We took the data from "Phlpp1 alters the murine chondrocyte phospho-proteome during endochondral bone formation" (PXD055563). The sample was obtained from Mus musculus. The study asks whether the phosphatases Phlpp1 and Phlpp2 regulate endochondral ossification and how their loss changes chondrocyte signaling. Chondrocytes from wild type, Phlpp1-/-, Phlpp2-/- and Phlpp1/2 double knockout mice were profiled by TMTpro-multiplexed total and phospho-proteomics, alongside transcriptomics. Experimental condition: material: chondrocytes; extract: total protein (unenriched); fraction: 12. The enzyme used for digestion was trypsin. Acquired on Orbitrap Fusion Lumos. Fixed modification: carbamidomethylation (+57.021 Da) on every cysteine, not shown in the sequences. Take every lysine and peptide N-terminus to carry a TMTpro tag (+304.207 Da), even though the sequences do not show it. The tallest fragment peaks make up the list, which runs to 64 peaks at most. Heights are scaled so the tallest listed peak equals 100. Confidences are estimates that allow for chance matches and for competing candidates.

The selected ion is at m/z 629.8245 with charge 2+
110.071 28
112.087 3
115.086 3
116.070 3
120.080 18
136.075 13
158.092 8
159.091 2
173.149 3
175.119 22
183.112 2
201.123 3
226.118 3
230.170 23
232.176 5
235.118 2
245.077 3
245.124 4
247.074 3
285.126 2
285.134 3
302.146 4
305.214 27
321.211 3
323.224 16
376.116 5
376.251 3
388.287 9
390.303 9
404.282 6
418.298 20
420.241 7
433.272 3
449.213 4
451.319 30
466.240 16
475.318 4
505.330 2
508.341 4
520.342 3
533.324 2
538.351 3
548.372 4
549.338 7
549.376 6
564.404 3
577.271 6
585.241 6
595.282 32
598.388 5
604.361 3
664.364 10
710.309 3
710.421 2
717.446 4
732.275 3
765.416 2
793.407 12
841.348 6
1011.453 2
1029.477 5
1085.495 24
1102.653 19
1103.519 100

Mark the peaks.
175.119 y1+ +R
466.240 y4+ +FGS
595.282 y5+ +E
710.309 y6+ +D
841.348 y7+ +M
418.298 b1+ +I
549.338 b2+ +M
664.364 b3+ +D
793.407 b4+ +E
158.092 y1-NH3+
245.124 y2-NH3+
302.146 y3-NH3+
449.213 y4-NH3+
577.271 y5-H2O+
390.303 a1+
765.416 a4+
376.116 int. MDE
112.087 R-NH3 immonium
120.080 F immonium
305.214 intact tag

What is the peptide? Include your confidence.
IMDEFGSR 99%

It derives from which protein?
Tubulin--tyrosine ligase-like protein 12 (Ttll12, Q3UDE2), residues 188 to 195.